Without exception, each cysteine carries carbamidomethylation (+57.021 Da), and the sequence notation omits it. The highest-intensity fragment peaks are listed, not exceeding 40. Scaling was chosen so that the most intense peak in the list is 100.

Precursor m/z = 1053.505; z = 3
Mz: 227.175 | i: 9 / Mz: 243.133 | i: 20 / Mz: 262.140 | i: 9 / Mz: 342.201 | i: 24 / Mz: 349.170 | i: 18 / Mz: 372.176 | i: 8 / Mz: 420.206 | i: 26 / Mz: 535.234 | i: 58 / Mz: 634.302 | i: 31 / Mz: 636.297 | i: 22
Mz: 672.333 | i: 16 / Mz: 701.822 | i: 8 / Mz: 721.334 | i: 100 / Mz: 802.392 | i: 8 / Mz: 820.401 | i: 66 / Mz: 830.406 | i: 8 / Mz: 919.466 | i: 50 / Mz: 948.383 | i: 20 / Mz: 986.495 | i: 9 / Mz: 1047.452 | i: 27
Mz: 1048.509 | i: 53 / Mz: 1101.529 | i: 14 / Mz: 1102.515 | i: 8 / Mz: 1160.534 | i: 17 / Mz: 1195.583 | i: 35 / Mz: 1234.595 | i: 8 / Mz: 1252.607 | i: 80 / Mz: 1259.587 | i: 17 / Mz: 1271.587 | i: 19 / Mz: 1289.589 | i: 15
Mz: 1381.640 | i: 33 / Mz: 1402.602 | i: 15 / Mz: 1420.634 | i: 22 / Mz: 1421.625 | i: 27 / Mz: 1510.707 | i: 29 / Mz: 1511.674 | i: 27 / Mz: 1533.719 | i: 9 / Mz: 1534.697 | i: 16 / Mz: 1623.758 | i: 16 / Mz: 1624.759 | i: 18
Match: VLDVACGTGVDSTM(+15.99)LLEEGFEVVSVDASDK
Certainty: 90%
Modifications: oxidation on M14; Chemical formula: C133H216N32O52S2; Theoretical neutral mass: 3157.4683 Da; Bonds covered: 14 of 29; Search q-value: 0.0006; Protein match: Glycine N-methyltransferase (A0A7M6UCS4); Protein positions: 60-89; Measured neutral mass: 3157.493 Da; Order not shown by the fragments: V1-L15, D29-K30
Matched peaks: 262.140 is y2 +DK; 349.170 is y3 +S; 420.206 is y4 +A; 535.234 is y5 +D; 634.302 is y6 +V; 721.334 is y7 +S; 820.401 is y8 +V; 919.466 is y9 +V; 1048.509 is y10 +E; 1195.583 is y11 +F; 1252.607 is y12 +G; 1381.640 is y13 +E; 1510.707 is y14 +E; 1623.758 is y15 +L; 802.392 is y8-H2O; 1234.595 is y12-H2O; 227.175 is LL internal; 243.133 is LE internal; 372.176 is LEE internal; 1624.759 is y15 iso1

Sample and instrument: The sample was obtained from Nasonia vitripennis. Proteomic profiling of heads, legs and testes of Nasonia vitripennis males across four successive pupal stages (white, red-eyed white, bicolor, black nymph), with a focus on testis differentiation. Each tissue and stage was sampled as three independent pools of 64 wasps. Digestion: trypsin. Instrument for these spectra: Q Exactive HF.